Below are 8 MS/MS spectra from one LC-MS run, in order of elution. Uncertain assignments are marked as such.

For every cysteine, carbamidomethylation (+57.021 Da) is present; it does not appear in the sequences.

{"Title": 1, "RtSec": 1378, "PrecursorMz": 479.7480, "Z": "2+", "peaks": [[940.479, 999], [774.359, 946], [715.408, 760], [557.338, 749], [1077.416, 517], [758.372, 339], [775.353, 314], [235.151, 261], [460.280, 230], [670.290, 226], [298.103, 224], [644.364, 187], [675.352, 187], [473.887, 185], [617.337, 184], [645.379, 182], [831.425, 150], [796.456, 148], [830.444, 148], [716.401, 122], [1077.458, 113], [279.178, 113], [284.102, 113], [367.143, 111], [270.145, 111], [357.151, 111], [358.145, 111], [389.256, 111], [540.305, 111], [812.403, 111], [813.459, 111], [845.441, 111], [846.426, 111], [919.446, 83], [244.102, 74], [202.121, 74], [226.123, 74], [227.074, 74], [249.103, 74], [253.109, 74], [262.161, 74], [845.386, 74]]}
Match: QDASPATLR (90%)
PTMs: none; Formula: C39H67N13O15; Intensity explained: 30%; Bond coverage: 6 of 8; Residues the ladder does not order: T7-R9
Peak labels:
  270.145 int PAT
  279.178 y5++
  298.103 b3-NH3
  389.256 y3
  460.280 y4
  540.305 y5-NH3
  557.338 y5
  644.364 y6
  715.408 y7
  830.444 y8

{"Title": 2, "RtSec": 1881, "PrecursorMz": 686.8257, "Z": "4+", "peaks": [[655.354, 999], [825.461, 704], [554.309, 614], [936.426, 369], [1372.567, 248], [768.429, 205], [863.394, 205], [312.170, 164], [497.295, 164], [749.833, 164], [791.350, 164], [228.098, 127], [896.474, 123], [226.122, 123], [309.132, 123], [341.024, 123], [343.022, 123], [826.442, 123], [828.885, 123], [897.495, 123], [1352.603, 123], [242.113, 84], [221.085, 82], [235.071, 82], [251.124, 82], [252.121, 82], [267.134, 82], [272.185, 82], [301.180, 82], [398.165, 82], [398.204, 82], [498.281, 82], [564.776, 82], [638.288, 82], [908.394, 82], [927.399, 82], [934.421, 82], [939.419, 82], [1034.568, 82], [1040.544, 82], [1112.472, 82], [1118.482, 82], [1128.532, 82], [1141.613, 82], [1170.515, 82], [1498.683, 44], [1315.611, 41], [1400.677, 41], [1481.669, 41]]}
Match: no peptide assigned

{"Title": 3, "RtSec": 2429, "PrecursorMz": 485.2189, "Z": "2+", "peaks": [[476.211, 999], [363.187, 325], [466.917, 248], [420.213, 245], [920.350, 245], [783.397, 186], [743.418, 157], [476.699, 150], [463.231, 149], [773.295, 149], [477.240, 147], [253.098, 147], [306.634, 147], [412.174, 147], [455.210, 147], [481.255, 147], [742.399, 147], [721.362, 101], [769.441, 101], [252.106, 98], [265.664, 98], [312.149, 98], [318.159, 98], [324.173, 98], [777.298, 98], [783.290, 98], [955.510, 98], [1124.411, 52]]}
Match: not identified

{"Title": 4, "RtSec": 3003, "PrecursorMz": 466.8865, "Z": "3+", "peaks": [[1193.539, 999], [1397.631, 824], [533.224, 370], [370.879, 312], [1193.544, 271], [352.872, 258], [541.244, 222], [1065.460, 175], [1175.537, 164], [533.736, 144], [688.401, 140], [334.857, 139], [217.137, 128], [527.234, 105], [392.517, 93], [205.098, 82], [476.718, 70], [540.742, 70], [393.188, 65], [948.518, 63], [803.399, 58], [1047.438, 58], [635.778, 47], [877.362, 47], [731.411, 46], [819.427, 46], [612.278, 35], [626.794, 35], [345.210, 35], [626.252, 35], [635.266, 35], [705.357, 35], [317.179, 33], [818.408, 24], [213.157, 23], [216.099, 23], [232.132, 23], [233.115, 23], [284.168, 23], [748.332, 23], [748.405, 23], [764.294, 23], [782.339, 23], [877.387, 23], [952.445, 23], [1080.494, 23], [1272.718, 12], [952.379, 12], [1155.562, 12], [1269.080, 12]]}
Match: unassigned

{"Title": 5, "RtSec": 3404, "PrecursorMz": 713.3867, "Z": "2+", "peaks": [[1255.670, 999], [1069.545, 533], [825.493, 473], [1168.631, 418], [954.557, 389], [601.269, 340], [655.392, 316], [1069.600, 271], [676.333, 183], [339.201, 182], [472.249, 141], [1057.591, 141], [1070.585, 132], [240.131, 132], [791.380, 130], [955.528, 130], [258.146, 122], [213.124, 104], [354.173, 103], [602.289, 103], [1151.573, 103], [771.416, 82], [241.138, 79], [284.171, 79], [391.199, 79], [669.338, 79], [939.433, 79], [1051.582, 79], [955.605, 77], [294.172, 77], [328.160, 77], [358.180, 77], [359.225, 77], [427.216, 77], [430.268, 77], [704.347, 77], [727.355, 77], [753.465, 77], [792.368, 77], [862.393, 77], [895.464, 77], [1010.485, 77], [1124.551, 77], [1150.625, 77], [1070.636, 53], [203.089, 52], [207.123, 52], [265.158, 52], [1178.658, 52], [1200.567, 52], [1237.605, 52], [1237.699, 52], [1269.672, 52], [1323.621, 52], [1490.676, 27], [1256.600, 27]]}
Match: no reliable match

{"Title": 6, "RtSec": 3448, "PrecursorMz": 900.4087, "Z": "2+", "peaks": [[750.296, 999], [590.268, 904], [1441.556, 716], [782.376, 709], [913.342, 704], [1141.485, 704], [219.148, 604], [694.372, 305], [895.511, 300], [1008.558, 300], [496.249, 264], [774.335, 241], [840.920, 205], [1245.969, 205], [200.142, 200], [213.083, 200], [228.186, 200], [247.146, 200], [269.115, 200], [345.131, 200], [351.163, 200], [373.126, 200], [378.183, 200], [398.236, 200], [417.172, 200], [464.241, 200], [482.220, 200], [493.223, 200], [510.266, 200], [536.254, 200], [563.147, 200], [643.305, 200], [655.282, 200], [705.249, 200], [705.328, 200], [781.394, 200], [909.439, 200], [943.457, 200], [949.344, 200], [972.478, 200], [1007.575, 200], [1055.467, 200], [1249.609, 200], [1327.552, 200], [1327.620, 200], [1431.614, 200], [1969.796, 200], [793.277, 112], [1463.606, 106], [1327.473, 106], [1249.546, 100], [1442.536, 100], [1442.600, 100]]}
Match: FVINGENIYCPDCAK (85%); alternatively other (15%)
PTMs: only the fixed ones; Formula: C78H118N20O25S2; Intensity explained: 23%; Bond coverage: 4 of 14; Residues the ladder does not order: F1-V2, I3-Y9, P11-D12, C13-K15
Peak labels:
  200.142 y2-H2O
  219.148 a2
  247.146 b2
  378.183 y3
  590.268 y5
  643.305 b6-NH3
  750.296 y6

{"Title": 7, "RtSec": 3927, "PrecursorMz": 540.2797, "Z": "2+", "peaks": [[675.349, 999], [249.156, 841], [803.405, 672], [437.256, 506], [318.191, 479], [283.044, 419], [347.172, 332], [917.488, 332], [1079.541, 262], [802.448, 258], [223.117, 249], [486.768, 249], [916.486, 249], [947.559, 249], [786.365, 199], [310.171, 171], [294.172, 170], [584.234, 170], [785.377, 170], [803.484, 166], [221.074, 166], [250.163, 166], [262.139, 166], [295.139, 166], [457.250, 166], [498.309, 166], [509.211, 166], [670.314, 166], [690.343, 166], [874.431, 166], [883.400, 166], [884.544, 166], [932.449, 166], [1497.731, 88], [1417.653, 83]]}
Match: YLQFAYFK (75%); alternatively other (25%)
Peak labels:
  249.156 a2
  347.172 int QFA
  457.250 y3
  675.349 y5
  803.405 y6
  916.486 y7

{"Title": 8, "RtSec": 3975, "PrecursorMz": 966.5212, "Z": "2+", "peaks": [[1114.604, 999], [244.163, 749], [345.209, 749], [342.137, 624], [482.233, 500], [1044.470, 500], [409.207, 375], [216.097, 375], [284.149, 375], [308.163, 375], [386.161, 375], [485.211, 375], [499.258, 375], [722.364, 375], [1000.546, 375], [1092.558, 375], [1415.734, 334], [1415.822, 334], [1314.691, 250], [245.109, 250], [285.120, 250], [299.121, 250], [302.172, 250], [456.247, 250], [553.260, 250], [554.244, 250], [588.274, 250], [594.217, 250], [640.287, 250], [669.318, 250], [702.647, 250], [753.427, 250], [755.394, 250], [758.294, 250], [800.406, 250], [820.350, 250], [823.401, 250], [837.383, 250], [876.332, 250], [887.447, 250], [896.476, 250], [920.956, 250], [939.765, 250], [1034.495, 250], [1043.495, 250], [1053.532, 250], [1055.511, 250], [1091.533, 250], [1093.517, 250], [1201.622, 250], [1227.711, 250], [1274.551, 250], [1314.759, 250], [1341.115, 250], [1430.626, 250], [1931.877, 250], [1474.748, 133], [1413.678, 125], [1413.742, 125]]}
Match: TNTSITSINLDSNLLTPK (85%); alternatively other (15%)
PTMs: none; Formula: C82H142N22O31; Intensity explained: 26%; Bond coverage: 6 of 17; Residues the ladder does not order: T1-N2, T3-S7, N9-L14, P17-K18
Peak labels:
  216.097 b2
  244.163 y2
  302.172 int TSI
  345.209 y3
  386.161 b4-H2O
  456.247 int INLD
  499.258 b5-H2O
  800.406 b8-H2O
  1114.604 y10
  1227.711 y11
  1474.748 b14

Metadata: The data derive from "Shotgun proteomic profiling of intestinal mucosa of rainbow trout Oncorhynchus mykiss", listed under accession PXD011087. The biological source of the sample is Oncorhynchus mykiss. Sample conditions: material: posterior intestinal mucosa; treatment: mock exposure (sterile tryptic soya broth); time: 3 days post exposure; extract: FASP tryptic digest. Proteins were proteolysed with trypsin. Instrument = TripleTOF 5600.